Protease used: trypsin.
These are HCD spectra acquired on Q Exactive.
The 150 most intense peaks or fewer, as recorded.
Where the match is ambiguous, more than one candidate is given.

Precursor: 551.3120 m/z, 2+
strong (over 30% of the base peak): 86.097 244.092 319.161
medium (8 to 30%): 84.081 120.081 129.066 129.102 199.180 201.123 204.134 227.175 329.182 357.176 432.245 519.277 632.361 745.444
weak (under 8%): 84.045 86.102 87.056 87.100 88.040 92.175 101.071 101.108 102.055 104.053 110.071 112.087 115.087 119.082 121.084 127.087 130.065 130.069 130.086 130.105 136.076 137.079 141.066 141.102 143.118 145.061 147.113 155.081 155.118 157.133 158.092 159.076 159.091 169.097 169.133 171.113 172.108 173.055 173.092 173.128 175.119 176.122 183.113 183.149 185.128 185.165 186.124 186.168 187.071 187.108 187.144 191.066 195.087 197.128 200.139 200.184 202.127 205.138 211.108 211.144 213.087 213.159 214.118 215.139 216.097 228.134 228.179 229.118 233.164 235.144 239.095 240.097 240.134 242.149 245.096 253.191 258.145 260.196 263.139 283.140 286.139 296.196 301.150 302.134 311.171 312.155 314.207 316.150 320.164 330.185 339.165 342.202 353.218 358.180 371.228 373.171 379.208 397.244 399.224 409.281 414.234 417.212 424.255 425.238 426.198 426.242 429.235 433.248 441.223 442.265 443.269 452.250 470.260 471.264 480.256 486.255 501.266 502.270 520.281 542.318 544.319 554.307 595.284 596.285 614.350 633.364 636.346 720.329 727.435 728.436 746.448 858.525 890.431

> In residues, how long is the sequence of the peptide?
Number of residues: 11.

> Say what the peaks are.
y1 +K at 147.113, y2 +G at 204.134, y3 +N(deam) at 319.161, y4 +L at 432.245, y5 +S at 519.277, y6 +I at 632.361, y7 +L at 745.444, y8 +I at 858.525, b2 +AG at 129.066, b3 +D at 244.092, b4 +I at 357.176, b5 +L at 470.260, y1-H2O at 129.102, y1-NH3 at 130.086, y2-H2O at 186.124, y2-NH3 at 187.108, y3-H2O at 301.150, y3-NH3 at 302.134, y4-H2O at 414.234, y5-H2O at 501.266, y6-H2O at 614.350, y7-H2O at 727.435, b4-H2O at 339.165, b5-H2O at 452.250, a2 at 101.071, a3 at 216.097, a4 at 329.182, a5 at 442.265, internal GD-CO at 145.061, internal GD at 173.055, internal IS-CO at 173.128, internal IS-H2O at 183.113, internal IL-CO at 199.180, internal IS at 201.123, internal IL at 227.175, internal DI at 229.118, internal GDI at 286.139, internal LIS-H2O at 296.196, internal LIS at 314.207, internal SLN(deam) at 316.150, internal DIL at 342.202, internal SLN(deam)G at 373.171, internal GDIL at 399.224, internal ISLN(deam) at 429.235, imm. K-NH3 at 84.081, imm. L/I at 86.097, imm. D at 88.040, imm. K at 101.108, imm. L/I 13C at 87.100, b2 13C at 130.069, internal IL-CO 13C at 200.184, internal IS 13C at 202.127, y2 13C at 205.138, internal IL 13C at 228.179, b3 13C at 245.096, y3 13C at 320.164, a4 13C at 330.185, b4 13C at 358.180, y4 13C at 433.248, a5 13C at 443.269, b5 13C at 471.264, y5-H2O 13C at 502.270, y5 13C at 520.281, y6 13C at 633.364, y7-H2O 13C at 728.436, y7 13C at 746.448

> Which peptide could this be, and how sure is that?
* AGDILISLN(deam)GK, probability 99%

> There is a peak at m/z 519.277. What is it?
The ion observed at m/z 519.277 is y5. It represents the last 5 residues (SLNGK), charge 1+.

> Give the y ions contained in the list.
y1, y2, y3, y4, y5, y6, y7 and y8.

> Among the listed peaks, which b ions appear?
b2, b3, b4 and b5.